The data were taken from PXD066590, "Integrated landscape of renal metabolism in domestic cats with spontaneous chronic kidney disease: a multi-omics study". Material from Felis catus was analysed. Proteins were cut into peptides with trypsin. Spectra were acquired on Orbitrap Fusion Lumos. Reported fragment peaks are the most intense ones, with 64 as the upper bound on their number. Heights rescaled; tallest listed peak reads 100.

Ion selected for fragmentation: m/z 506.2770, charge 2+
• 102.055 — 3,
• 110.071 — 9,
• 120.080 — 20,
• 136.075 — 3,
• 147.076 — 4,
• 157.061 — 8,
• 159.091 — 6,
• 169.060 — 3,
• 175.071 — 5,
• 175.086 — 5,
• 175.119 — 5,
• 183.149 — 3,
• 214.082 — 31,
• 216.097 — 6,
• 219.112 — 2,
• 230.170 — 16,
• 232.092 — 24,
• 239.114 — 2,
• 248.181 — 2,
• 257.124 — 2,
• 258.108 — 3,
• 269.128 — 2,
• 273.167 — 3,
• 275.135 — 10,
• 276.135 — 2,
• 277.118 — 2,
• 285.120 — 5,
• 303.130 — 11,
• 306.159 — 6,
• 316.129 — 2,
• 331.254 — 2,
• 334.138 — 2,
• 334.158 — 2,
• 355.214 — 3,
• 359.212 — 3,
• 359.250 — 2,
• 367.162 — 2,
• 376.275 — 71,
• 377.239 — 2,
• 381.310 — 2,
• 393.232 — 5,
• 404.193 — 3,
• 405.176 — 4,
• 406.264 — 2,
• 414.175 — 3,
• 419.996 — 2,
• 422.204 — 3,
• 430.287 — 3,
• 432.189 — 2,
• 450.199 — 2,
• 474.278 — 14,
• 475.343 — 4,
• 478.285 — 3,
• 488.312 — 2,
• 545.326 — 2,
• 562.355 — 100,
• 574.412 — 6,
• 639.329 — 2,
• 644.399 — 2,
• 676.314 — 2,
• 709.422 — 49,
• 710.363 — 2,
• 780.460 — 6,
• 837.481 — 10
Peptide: SSGAFWK(tmt) 98%
Calculated mass: 1010.5388 Da; Precursor mass error: +0.6 ppm; Share of listed intensity explained: 77%; Bonds covered: 5 of 6; Protein: Ig-like domain-containing protein (AZGP1, A0ABI7WDX1); Residues: 130-136; Neutral mass: 1010.539 Da; Residues the ladder does not order: none
Assigned peaks: y1 +K(tmt) 376.275 | y2 +W 562.355 | y3 +F 709.422 | y4 +A 780.460 | y5 +G 837.481 | b2 +SS 175.071 | b3 +G 232.092 | b4 +A 303.130 | b5 +F 450.199 | y1-NH3 359.250 | y2-NH3 545.326 | b2-H2O 157.061 | b3-H2O 214.082 | b4-H2O 285.120 | b5-H2O 432.189 | a2 147.076 | a4 275.135 | a5 422.204 | internal SGA 216.097 | internal AF 219.112 | internal GAF 276.135 | internal FW-CO 306.159 | internal FW 334.158 | immonium F 120.080 | immonium W 159.091 | whole tag 230.170